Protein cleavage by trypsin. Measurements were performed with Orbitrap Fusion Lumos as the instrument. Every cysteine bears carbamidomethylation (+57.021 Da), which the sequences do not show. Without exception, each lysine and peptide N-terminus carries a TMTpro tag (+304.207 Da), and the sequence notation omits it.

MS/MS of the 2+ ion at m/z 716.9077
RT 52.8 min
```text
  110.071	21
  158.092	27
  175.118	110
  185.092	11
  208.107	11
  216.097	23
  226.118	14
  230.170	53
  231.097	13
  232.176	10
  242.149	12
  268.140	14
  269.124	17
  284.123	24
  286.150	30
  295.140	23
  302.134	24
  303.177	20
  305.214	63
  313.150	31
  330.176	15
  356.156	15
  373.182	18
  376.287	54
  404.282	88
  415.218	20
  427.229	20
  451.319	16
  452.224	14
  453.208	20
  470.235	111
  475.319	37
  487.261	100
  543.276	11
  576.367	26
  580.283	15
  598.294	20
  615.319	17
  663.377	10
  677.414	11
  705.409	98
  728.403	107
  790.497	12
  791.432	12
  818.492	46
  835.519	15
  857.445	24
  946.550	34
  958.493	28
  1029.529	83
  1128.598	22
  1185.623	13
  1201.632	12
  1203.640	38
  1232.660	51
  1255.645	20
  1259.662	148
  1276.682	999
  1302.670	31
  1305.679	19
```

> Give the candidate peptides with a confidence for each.
VATELQPSQR, probability 99%

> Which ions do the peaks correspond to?
158.092: y1-NH3
175.118: y1
284.123: int(ATE-H2O)
286.150: y2-NH3
295.140: int(QPS-H2O)
302.134: int(ATE)
303.177: y2
305.214: whole tag
313.150: int(QPS)
373.182: y3-NH3
376.287: a1
404.282: b1
415.218: int(ATEL)
470.235: y4-NH3
475.319: b2
487.261: y4
576.367: b3
598.294: y5-NH3
615.319: y5
677.414: a4
705.409: b4
728.403: y6
790.497: a5
818.492: b5
857.445: y7
946.550: b6
958.493: y8
1029.529: y9

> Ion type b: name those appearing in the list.
b1, b2, b3, b4, b5 and b6.

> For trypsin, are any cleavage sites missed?
Count: 0.

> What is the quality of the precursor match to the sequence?
The calculated m/z equals 716.9076; accordingly, the error equals +0.1 ppm.